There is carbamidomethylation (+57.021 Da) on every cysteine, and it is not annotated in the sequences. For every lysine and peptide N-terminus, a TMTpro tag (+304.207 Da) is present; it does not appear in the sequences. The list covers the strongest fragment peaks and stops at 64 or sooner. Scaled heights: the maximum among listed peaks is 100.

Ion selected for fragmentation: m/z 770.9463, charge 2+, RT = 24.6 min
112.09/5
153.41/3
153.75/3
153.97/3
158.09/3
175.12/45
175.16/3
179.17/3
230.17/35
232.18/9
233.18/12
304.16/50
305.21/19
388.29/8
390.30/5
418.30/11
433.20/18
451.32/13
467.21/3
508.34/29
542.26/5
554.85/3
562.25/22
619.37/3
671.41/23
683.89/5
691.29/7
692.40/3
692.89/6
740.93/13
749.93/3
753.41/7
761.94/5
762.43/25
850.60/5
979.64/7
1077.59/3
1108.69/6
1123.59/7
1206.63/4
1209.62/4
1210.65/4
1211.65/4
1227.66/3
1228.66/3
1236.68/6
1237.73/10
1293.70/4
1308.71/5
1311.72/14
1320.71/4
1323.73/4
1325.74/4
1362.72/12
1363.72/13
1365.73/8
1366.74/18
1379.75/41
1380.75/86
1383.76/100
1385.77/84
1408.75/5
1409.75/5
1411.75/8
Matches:
* LKEEEER [likely, 75%]
* IKEEEER [long shot, 25%]
The sequence fits with Ile and with Leu.
Explained peaks for the leading candidate:
304.16: y2
175.12: y1
762.43: p-NH3^2+
562.25: y4
305.21: tag ion
433.20: y3
418.30: b1
1237.73: b5
691.29: y5
1123.59: y6
979.64: b3
1108.69: b4
850.60: b2
683.89: b6^2+
112.09: imm R-NH3
390.30: a1
761.94: p-H2O^2+
619.37: b5^2+
554.85: b4^2+
158.09: y1-NH3

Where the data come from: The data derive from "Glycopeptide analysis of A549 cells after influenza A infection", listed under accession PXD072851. Sample conditions: organism: Homo sapiens; influenza A virus; strain: A549; material: cells; fraction: F13. Digest: trypsin. Spectra were acquired by HCD fragmentation.